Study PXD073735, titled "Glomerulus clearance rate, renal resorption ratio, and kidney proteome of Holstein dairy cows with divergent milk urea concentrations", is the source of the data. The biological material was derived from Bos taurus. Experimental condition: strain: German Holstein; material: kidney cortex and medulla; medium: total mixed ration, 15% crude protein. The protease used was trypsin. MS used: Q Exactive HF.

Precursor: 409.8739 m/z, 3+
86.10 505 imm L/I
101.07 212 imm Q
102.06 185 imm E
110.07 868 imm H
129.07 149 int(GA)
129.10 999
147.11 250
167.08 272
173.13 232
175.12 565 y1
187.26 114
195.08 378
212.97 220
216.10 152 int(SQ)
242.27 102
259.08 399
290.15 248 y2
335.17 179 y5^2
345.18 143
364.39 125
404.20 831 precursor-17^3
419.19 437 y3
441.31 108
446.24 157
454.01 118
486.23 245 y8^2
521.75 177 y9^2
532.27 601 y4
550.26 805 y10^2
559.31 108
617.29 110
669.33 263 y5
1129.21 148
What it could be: {"KGASSQHLEDR": 0.99}
Calculated monoisotopic mass: 1226.6004 Da
Intensity explained: 62%
Bond coverage: 8 of 10
Measured neutral mass: 1226.600 Da
Residues the ladder does not order: S4-Q6